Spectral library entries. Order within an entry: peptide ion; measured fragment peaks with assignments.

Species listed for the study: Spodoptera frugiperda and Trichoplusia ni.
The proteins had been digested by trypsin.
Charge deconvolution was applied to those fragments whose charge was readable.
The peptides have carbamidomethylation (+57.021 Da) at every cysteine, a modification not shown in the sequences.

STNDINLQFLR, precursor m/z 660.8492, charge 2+
120.081[29] immonium F
143.082[68]
161.092[108] a(2)
171.077[41] b(2)-H2O
175.119[108] y(1)
185.164[14]
189.087[132] b(2)
201.122[22]
202.081[21] int. ND-CO
216.097[17] int. TN
219.149[37]
228.134[19] int. IN
230.077[105] int. ND
247.144[18]
261.156[29]
271.175[13] y(2)-NH3
285.119[29] b(3)-H2O
288.203[52] y(2)
298.139[16]
303.129[16] b(3)
315.165[14]
331.124[48] int. TND
331.184[14]
343.162[47] int. NDI
356.191[18] int. NLQ
382.137[14]
383.119[18]
399.188[19]
400.146[59] b(4)-H2O
401.133[27] b(4)-NH3
418.157[222] b(4)
435.272[159] y(3)
457.203[15] int. NDIN
468.210[26]
486.220[57]
503.251[34]
513.229[14] b(5)-H2O
545.322[15] y(4)-H2O
546.304[29] y(4)-NH3
563.330[237] y(4)
676.416[257] y(5)
756.405[13]
758.361[14]
770.440[17]
771.446[30]
772.447[30]
773.438[77] y(6)-NH3
790.458[1000] y(6)
800.440[17]
801.425[42]
872.493[21]
873.497[23]
886.520[31] y(7)-NH3
903.543[397] y(7)
1001.549[14] y(8)-NH3
1018.570[362] y(8)
1028.554[43]
1072.604[33]
1115.585[83] y(9)-NH3
1132.613[481] y(9)
1134.629[13]
1190.592[14]
1244.634[59]
1767.883[72]
Estimated confidence: secure, 99%

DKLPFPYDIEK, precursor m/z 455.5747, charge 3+
120.081[612] immonium F
129.066[33]
129.103[106] y(1)-H2O
130.086[34] y(1)-NH3
136.075[56] immonium Y
147.113[108] y(1)
169.061[28]
172.116[72]
173.130[20]
178.208[27]
183.150[25] int. LP-CO
186.088[33]
201.123[99] int. DI-CO
211.144[63] int. LP
215.140[20] int. IE-CO
217.137[350]
229.118[23] int. DI
233.129[101]
239.089[22]
239.162[28]
240.132[21]
243.135[28] int. IE
244.094[21]
244.129[62] b(2)
245.132[81]
258.145[120] y(2)-H2O
276.155[167] y(2)
277.119[51]
279.099[27] int. YD
294.184[22]
295.178[26]
339.203[251] b(3)-H2O
339.243[28]
341.182[62] b(6)-NH3++
357.212[284] b(3)
367.234[80]
376.150[350] int. PYD
389.240[147] y(3)
390.199[32]
392.183[24] int. YDI
405.203[20]
426.275[50]
437.244[55] b(4)-NH3
452.228[22]
453.230[24]
459.263[25]
461.241[95]
488.249[27]
489.237[100] int. PYDI
504.268[234] y(4)
514.305[30]
518.284[20]
573.340[59] a(5)
583.327[23] b(5)-H2O
584.313[99] b(5)-NH3
601.338[192] b(5)
618.282[82] int. PYDIE
665.350[371]
667.332[349] y(5)
680.365[48]
710.380[19]
724.439[55]
764.384[1000] y(6)
778.440[205]
Estimated confidence: secure, 99%

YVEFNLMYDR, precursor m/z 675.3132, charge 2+
120.081[18] immonium F
129.102[18]
136.065[15]
136.076[360] immonium Y
147.419[19]
175.119[142] y(1)
178.234[47]
199.181[24]
212.761[13]
227.176[95]
229.118[24] int. VE
231.114[17]
235.145[493] a(2)
249.124[17]
249.160[20]
262.119[18] int. FN
263.140[163] b(2)
286.138[26]
290.147[18] y(2)
336.121[98]
353.219[17]
373.152[21]
392.181[32] b(3)
399.225[62]
404.185[27]
421.208[18]
449.206[75]
453.211[79] y(3)
477.230[16]
497.180[14]
516.284[26]
517.272[87]
534.290[21]
544.267[16]
552.203[17]
562.286[29]
572.310[19]
584.250[150] y(4)
630.357[15]
697.337[99] y(5)
811.381[198] y(6)
928.275[17]
958.452[405] y(7)
1069.484[47] y(8)-H2O
1070.468[49] y(8)-NH3
1087.488[1000] y(8)
1186.552[61] y(9)
Estimated confidence: secure, 99%

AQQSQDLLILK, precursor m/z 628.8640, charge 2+
120.081[345]
125.746[82]
129.102[161] y(1)-H2O
136.076[123]
143.633[79]
147.113[354] y(1)
170.143[88]
178.208[285]
183.077[555] b(2)-NH3
200.104[666] b(2)
204.930[92]
226.120[124]
228.996[113]
260.197[220] y(2)
272.070[158]
272.172[130]
273.117[103]
330.897[102]
373.226[272]
373.277[251] y(3)
389.242[144]
420.239[367]
442.158[189]
486.371[133] y(4)
520.308[109] y(9)-H2O++
584.338[123] y(10)-H2O++
599.460[164] y(5)
714.480[124] y(6)
839.472[588]
864.435[174]
929.571[1000] y(8)
938.268[120]
992.519[140]
1040.607[387] y(9)-NH3
1057.621[794] y(9)
Estimated confidence: secure, 99%